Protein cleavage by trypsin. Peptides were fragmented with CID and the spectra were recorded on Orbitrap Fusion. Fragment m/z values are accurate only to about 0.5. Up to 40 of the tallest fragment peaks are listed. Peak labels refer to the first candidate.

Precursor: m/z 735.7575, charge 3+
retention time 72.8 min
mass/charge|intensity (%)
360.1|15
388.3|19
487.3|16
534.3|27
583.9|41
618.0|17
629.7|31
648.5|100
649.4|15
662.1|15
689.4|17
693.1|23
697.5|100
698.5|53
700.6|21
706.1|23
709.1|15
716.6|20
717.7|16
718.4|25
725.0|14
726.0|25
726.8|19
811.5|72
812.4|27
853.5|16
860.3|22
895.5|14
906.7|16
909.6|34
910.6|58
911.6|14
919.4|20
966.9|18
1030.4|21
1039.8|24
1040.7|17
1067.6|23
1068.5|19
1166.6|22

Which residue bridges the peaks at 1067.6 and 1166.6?
Observed 99.0, residue mass 99.1, matched to valine (V).

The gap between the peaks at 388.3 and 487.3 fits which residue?
The spacing of 99.0 matches valine (V), whose residue mass is 99.1.

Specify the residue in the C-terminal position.
Residue: lysine (K).

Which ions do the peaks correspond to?
388.3 y_3 +IQK | 487.3 y_4 +V | 697.5 y_6 +PL | 811.5 y_7 +N | 910.6 y_8 +V | 1039.8 y_9 +E | 662.1 y_12^2+ +ALV | 718.4 y_13^2+ +L | 1067.6 b_9 | 534.3 b_9^2+ | 1166.6 b_10 +V | 583.9 b_10^2+ | 648.5 b_11^2+ +E | 860.3 b_15^2+ | 1030.4 b_18^2+ +VIQ | 689.4 b_12-NH3^2+ or b_12-H2O^2+ | 698.5 y_6 M+1 | 812.4 y_7 M+1 | 911.6 y_8 M+1 | 1040.7 y_9 M+1 | 1068.5 b_9 M+1

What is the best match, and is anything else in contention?
1) LFQEHDLALVEVNPLVIQK, probability 99%

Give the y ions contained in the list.
y3, y4, y6, y7, y8, y9, y12 and y13.

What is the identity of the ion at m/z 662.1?
The peak at m/z 662.1 is the ion y_12^2+, which here means the last 12 residues (ALVEVNPLVIQK), charge 2+.

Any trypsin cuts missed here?
No site was missed.